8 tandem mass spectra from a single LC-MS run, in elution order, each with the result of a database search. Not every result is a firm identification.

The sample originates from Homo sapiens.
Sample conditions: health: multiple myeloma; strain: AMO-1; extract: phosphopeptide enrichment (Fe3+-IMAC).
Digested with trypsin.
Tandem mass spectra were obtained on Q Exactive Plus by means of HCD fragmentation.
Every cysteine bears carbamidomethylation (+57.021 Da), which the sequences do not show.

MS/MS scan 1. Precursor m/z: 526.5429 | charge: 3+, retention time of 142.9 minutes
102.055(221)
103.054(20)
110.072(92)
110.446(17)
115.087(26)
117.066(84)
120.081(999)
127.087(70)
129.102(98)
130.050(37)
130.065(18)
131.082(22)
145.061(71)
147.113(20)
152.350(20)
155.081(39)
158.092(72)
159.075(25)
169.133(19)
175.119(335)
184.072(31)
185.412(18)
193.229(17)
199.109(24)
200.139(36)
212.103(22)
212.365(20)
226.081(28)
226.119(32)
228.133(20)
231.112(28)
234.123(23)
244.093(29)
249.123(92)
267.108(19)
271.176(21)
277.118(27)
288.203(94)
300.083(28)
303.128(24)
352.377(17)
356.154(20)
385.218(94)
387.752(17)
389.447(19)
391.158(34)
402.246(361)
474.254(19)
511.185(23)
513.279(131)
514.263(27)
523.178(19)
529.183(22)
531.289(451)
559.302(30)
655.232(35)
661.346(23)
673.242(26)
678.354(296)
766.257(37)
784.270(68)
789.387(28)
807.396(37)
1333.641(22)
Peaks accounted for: [(120.081, "Imm-F"), (531.289, "y4"), (402.246, "y3"), (175.119, "y1"), (678.354, "y5"), (102.055, "Imm-E"), (513.279, "y4-H2O"), (288.203, "y2"), (385.218, "y3-NH3"), (249.123, "int(EF-CO)"), (117.066, "a2"), (158.092, "y1-NH3"), (145.061, "b2"), (807.396, "y6"), (200.139, "int(NL-CO)"), (391.158, "int(FEN)"), (184.072, "b3-H2O"), (244.093, "int(EN)"), (226.081, "int(EN-H2O)"), (789.387, "y6-H2O"), (277.118, "int(EF)"), (514.263, "y4-NH3"), (673.242, "b8-H3PO4"), (159.075, "int(GT)"), (303.128, "b4"), (131.082, "int(GT-CO)"), (271.176, "y2-NH3"), (356.154, "b5-H2O"), (228.133, "int(NL)")]
Peptide call: GSGTAS(+79.97)DDEFENLR
Est. probability: 90%
Could also be: GSGT(+79.97)ASDDEFENLR (5%)
The fragments leave the site open.
Monoisotopic mass: 1576.6043 Da
Precursor mass error: +1.7 ppm
Matched intensity: 78%
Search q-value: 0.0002
Stretches of unproven order: G1-S2, G3-T4, A5-D8

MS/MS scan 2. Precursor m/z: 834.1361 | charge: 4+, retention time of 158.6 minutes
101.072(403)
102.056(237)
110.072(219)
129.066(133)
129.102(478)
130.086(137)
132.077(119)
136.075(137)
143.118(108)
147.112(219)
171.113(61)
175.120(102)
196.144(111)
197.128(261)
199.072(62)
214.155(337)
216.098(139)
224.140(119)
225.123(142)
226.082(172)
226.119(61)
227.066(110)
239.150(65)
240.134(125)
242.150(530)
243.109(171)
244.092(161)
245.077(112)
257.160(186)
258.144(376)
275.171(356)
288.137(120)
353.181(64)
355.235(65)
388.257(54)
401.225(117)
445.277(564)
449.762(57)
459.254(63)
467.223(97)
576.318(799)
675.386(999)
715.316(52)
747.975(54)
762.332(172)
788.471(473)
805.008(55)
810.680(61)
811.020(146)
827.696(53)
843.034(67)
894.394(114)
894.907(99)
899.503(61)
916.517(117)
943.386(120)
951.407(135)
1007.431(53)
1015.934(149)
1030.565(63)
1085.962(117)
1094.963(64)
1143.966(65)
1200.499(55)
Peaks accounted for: [(675.386, "y6"), (576.318, "y5"), (445.277, "y4"), (242.150, "b2"), (129.102, "y1-H2O"), (788.471, "y7"), (101.072, "a1"), (258.144, "y2-NH3"), (275.171, "y2"), (214.155, "a2"), (102.056, "Imm-E"), (147.112, "y1"), (110.072, "Imm-H"), (257.160, "y2-H2O"), (243.109, "int(NQ)"), (244.092, "int(QD)"), (225.123, "b2-NH3"), (216.098, "int(TN)"), (130.086, "y1-NH3"), (943.386, "b15-NH3++"), (288.137, "int(VMG)"), (224.140, "b2-H2O"), (401.225, "int(LVMG)"), (245.077, "int(DE)"), (227.066, "int(DE-H2O)"), (143.118, "int(GI-CO)"), (467.223, "b4-H2O"), (1143.966, "b19-NH3++"), (353.181, "b3-NH3"), (1030.565, "y9"), (899.503, "y8-NH3"), (171.113, "int(GI)"), (1200.499, "b20-H2O++"), (388.257, "y3")]
Peptide call: QLQDKLNES(+79.97)DEQHQENEGTNQLVMGIQK
Est. probability: 80%
Could also be: QLQDKLNESDEQHQENEGT(+79.97)NQLVMGIQK (10%)
The fragments leave the site open.

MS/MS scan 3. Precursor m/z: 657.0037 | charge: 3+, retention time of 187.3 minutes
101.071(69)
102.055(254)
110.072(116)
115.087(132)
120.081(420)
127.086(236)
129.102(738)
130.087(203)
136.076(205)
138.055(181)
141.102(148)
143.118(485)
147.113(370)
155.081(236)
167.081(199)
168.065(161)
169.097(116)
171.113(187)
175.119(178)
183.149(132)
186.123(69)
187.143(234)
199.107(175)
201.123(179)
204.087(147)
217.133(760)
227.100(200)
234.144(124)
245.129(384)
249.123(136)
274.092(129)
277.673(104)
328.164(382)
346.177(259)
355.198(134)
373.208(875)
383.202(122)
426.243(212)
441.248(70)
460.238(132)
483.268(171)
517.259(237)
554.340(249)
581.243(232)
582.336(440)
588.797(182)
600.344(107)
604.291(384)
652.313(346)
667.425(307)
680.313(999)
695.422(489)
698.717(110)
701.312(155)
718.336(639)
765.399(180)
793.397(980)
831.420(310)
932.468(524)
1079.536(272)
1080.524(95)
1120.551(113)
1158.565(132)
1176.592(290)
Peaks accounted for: [(680.313, "b6"), (793.397, "b7"), (373.208, "y3"), (217.133, "int(PF-CO)"), (129.102, "y1-H2O"), (718.336, "y7"), (932.468, "y9"), (695.422, "b7-H3PO4"), (143.118, "int(LG-CO)"), (582.336, "b6-H3PO4"), (120.081, "Imm-F"), (604.291, "y6"), (245.129, "int(PF)"), (328.164, "int(PFT-H2O)"), (147.113, "y1"), (652.313, "a6"), (831.420, "y8"), (1176.592, "y11"), (1079.536, "y10"), (346.177, "int(PFT)"), (102.055, "Imm-E"), (517.259, "y5"), (581.243, "b5"), (426.243, "b4-H3PO4"), (130.087, "y1-NH3"), (227.100, "int(PE)"), (171.113, "int(LG)"), (588.797, "y11++"), (765.399, "a7"), (199.107, "int(PE-CO)"), (483.268, "b5-H3PO4"), (701.312, "y7-NH3"), (249.123, "int(FT)"), (355.198, "y3-H2O"), (460.238, "y4"), (1120.551, "b10-H2O")]
Peptide call: SRS(+79.97)LGVLPFTLNSGSPEK
Est. probability: 60%
Could also be: S(+79.97)RSLGVLPFTLNSGSPEK (30%)
The fragments leave the site open.

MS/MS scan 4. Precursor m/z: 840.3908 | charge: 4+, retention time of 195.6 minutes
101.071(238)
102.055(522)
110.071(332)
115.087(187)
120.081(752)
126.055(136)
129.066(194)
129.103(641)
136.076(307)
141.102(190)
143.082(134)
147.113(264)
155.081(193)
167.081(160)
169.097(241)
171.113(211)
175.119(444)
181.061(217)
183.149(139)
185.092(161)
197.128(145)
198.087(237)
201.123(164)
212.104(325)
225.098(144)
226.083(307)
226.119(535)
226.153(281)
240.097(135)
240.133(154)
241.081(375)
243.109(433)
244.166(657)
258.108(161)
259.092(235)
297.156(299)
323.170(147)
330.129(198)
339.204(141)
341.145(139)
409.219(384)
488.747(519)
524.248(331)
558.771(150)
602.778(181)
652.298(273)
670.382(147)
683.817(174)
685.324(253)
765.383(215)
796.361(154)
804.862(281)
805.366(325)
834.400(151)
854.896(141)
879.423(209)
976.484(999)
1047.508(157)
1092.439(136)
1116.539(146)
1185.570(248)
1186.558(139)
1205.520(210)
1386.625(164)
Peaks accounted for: [(976.484, "y8"), (120.081, "Imm-F"), (488.747, "y8++"), (175.119, "y1"), (243.109, "b2"), (409.219, "y3"), (110.071, "Imm-H"), (524.248, "y4"), (212.104, "int(NP)"), (136.076, "Imm-Y"), (226.083, "b2-NH3"), (652.298, "y5"), (685.324, "b13++"), (169.097, "int(AP)"), (101.071, "a1"), (765.383, "y6"), (171.113, "int(GL)"), (1205.520, "b12-NH3"), (879.423, "y7"), (129.066, "int(AG)"), (141.102, "int(AP-CO)"), (602.778, "b12-H2O++"), (201.123, "int(TV)"), (1047.508, "y9"), (558.771, "y10-H3PO4++"), (1116.539, "y10-H3PO4"), (225.098, "b2-H2O"), (1092.439, "b11-NH3")]
Peptide call: QNPTVGSHCAGLFSTSVLGGSSS(+79.97)APNLQDYAR
Est. probability: 40%
Could also be: QNPTVGS(+79.97)HCAGLFSTSVLGGSSSAPNLQDYAR (10%); QNPTVGSHCAGLFSTS(+79.97)VLGGSSSAPNLQDYAR (10%); QNPTVGSHCAGLFS(+79.97)TSVLGGSSSAPNLQDYAR (10%)
The fragments leave the site open.

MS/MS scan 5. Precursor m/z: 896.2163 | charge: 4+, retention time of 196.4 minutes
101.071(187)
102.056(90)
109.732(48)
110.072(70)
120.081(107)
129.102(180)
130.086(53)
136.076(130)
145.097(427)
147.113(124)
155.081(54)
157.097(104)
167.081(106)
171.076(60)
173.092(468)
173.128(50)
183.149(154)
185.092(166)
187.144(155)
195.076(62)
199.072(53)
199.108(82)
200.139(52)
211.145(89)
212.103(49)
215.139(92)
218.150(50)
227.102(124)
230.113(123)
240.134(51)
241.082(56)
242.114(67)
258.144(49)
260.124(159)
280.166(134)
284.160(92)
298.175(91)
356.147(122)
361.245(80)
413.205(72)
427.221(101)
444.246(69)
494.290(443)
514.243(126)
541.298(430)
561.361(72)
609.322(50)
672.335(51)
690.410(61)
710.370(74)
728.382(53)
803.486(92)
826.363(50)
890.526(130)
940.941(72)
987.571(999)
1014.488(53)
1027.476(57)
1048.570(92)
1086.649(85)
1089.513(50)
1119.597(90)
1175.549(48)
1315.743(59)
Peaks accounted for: [(987.571, "y9"), (173.092, "b2"), (494.290, "y9++"), (145.097, "a2"), (101.071, "Imm-Q"), (129.102, "y1-H2O"), (185.092, "int(SP)"), (260.124, "b3"), (187.144, "int(LT-CO)"), (183.149, "int(PL-CO)"), (280.166, "int(SPL-H2O)"), (890.526, "y8"), (227.102, "int(PE)"), (147.113, "y1"), (230.113, "int(TQ)"), (356.147, "int(PEE)"), (167.081, "int(SP-H2O)"), (157.097, "int(SP-CO)"), (427.221, "int(PSLE)"), (215.139, "int(LT)"), (803.486, "y7"), (1048.570, "b10"), (284.160, "int(VPS)"), (298.175, "int(SPL)"), (102.056, "Imm-E"), (211.145, "int(PL)"), (1086.649, "y10"), (199.108, "int(PE-CO)"), (361.245, "y3"), (561.361, "y5"), (242.114, "b3-H2O"), (690.410, "y6"), (1315.743, "b13"), (155.081, "b2-H2O"), (130.086, "y1-NH3"), (240.134, "int(EK-H2O)"), (258.144, "int(EK)"), (212.103, "int(TQ-H2O)")]
Peptide call: TASPLPLRPDAPVEKS(+79.97)PEETATQVPSLESLTLK
Est. probability: 70%
Could also be: TASPLPLRPDAPVEKSPEETAT(+79.97)QVPSLESLTLK (10%); TASPLPLRPDAPVEKSPEET(+79.97)ATQVPSLESLTLK (10%)
The fragments leave the site open.

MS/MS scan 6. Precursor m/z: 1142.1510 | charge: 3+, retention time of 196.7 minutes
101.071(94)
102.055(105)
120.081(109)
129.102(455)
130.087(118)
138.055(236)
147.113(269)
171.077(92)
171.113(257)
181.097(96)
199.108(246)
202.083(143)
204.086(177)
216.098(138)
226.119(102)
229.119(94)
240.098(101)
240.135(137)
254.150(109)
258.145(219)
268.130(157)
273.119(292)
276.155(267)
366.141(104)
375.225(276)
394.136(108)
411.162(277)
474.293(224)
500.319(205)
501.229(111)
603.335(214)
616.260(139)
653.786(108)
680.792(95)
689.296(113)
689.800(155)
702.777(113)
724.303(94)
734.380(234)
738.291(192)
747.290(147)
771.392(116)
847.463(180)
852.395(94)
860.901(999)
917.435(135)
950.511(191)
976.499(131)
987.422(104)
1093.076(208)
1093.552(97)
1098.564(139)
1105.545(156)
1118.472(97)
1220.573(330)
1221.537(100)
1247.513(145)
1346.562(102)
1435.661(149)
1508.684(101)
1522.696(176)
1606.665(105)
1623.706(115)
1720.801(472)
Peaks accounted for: [(860.901, "y15++"), (1720.801, "y15"), (129.102, "y1-H2O"), (1220.573, "y10"), (273.119, "b4"), (375.225, "y3"), (147.113, "y1"), (276.155, "y2"), (171.113, "int(PT-CO)"), (199.108, "int(PT)"), (734.380, "y6"), (474.293, "y4"), (258.145, "y2-H2O"), (603.335, "y5"), (847.463, "y7"), (1522.696, "y13"), (1105.545, "y9"), (1435.661, "y12"), (616.260, "int(PTSSQD)"), (216.098, "b3"), (917.435, "y16++"), (976.499, "y8"), (130.087, "y1-NH3"), (501.229, "int(PTSSQ)"), (102.055, "Imm-E"), (1606.665, "b16-H3PO4"), (181.097, "int(PT-H2O)"), (852.395, "y15-NH3++"), (101.071, "Imm-Q"), (229.119, "int(EV)")]
Peptide call: SGAGSS(+79.97)PETKEQNS(+79.97)ALPTSSQDEELMEVVEK
Est. probability: 50%
Could also be: SGAGSS(+79.97)PET(+79.97)KEQNSALPTSSQDEELMEVVEK (20%); SGAGS(+79.97)S(+79.97)PETKEQNSALPTSSQDEELMEVVEK (15%); SGAGS(+79.97)SPETKEQNS(+79.97)ALPTSSQDEELMEVVEK (5%)
The fragments leave the site open.

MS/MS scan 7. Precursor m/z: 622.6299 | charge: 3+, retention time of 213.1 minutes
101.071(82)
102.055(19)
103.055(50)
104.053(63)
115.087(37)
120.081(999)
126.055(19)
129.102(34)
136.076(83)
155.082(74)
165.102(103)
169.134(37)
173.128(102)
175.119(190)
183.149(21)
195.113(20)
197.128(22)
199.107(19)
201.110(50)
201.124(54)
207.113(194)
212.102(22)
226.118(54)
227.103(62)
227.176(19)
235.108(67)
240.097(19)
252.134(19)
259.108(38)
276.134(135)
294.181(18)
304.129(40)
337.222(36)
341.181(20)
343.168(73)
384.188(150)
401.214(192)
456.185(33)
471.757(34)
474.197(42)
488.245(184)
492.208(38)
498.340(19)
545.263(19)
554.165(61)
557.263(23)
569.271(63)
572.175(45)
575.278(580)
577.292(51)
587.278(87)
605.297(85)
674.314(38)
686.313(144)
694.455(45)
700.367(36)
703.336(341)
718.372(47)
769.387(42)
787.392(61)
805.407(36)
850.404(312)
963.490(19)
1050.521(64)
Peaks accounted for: [(120.081, "Imm-F"), (575.278, "y5"), (703.336, "y6"), (850.404, "y7"), (207.113, "a2"), (401.214, "y3"), (175.119, "y1"), (488.245, "y4"), (384.188, "y3-NH3"), (686.313, "y6-NH3"), (276.134, "int(FQ)"), (173.128, "int(LS-CO)"), (605.297, "b6-H3PO4"), (101.071, "Imm-Q"), (343.168, "y6-H2O++"), (235.108, "b2"), (1050.521, "y9"), (227.103, "int(PE)"), (201.124, "int(LS)"), (201.110, "y3++"), (718.372, "b7-H3PO4"), (572.175, "b5-H2O"), (304.129, "b3-H3PO4"), (492.208, "b5-H3PO4"), (805.407, "b8-H3PO4"), (557.263, "y5-H2O"), (102.055, "Imm-E"), (199.107, "int(PE-CO)"), (963.490, "y8"), (227.176, "int(LL)")]
Peptide call: SFS(+79.97)STLLSIFQSSPER
Est. probability: 35%
Could also be: SFS(+79.97)STLLSLFQSSPER (35%); SFSST(+79.97)LLSIFQSSPER (10%); SFSS(+79.97)TLLSIFQSSPER (10%)

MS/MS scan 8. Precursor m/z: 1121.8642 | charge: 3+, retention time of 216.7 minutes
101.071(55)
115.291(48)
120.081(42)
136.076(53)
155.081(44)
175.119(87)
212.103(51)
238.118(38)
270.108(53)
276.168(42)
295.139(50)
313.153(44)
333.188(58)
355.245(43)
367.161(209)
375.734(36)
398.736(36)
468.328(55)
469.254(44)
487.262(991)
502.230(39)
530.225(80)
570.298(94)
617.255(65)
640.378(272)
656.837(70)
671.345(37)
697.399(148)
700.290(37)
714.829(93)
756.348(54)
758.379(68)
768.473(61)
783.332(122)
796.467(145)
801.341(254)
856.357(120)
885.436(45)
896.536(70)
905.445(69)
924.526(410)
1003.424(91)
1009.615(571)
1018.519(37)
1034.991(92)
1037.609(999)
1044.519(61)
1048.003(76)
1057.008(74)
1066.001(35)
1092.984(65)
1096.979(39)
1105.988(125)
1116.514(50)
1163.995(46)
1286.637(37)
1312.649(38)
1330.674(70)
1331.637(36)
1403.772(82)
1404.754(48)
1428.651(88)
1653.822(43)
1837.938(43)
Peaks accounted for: [(1037.609, "b10"), (487.262, "y5"), (1009.615, "a10"), (924.526, "b9"), (640.378, "b6"), (367.161, "int(PPGD)"), (697.399, "b7"), (796.467, "b8"), (856.357, "y8"), (570.298, "y6-H3PO4"), (714.829, "y14++"), (1003.424, "y9"), (1428.651, "y14"), (175.119, "y1"), (1403.772, "b14"), (530.225, "int(PPGDY)"), (1330.674, "y14-H3PO4"), (896.536, "a9"), (905.445, "y9-H3PO4"), (758.379, "y8-H3PO4"), (617.255, "int(PPGDYS)"), (768.473, "a8"), (333.188, "y3"), (101.071, "Imm-Q"), (468.328, "b4"), (756.348, "y15-H3PO4++"), (270.108, "int(PGD)"), (136.076, "Imm-Y"), (212.103, "int(PGG)"), (1116.514, "y10"), (1163.995, "y22++"), (469.254, "y5-H2O"), (155.081, "int(PG)"), (313.153, "int(PGGT)"), (1837.938, "b18-H3PO4"), (355.245, "b3"), (276.168, "y2"), (120.081, "b2-NH3++"), (671.345, "y7-H3PO4"), (398.736, "b8++")]
Peptide call: RVVLGDGVQLPPGDYSTT(+79.97)PGGTLFSTT(+79.97)PGGTR
Est. probability: 80%
Could also be: RVVLGDGVQLPPGDYS(+79.97)TTPGGTLFSTT(+79.97)PGGTR (10%)
The fragments leave the site open.